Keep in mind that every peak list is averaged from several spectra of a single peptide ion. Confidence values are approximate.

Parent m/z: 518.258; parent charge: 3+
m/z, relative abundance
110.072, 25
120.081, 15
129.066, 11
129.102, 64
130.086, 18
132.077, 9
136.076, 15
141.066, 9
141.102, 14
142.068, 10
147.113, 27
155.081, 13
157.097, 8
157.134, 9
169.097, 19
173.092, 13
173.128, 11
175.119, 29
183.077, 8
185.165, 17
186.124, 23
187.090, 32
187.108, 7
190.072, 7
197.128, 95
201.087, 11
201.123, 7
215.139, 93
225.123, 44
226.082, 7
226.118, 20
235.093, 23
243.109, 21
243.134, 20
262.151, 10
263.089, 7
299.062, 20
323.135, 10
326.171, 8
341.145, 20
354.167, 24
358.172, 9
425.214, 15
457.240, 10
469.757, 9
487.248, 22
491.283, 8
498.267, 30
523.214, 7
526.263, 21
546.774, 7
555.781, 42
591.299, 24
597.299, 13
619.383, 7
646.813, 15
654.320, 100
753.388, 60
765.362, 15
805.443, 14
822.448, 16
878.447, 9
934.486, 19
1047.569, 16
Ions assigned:
175.12 y1
262.15 y2
425.21 y3
526.26 y4
597.30 y5
654.32 y6
753.39 y7
555.78 y10^2
591.30 y11^2
243.13 b2
546.77 y10-18^2
646.81 y12-18^2
225.12 b2-18
354.17 b3-18
215.14 a2
243.11 internal ANG
358.17 internal NGK(cm)
457.24 internal NGK(cm)V
136.08 immonium Y
Possible peptides: {"ELEANGK(cm)VGATYSR": 0.99}
Elemental formula: C65H105N19O25
Calculated monoisotopic mass: 1551.7529 Da
Matched intensity: 43%
Cleavages seen: 10 of 13
From protein: DNA-directed RNA polymerase subunit beta' (rpoC, P0A8T7)
Position in protein: 1291-1304
Order taken from the database: E1-L2, N5-K7

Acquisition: Species of origin: Escherichia coli. The method of fragmentation was HCD.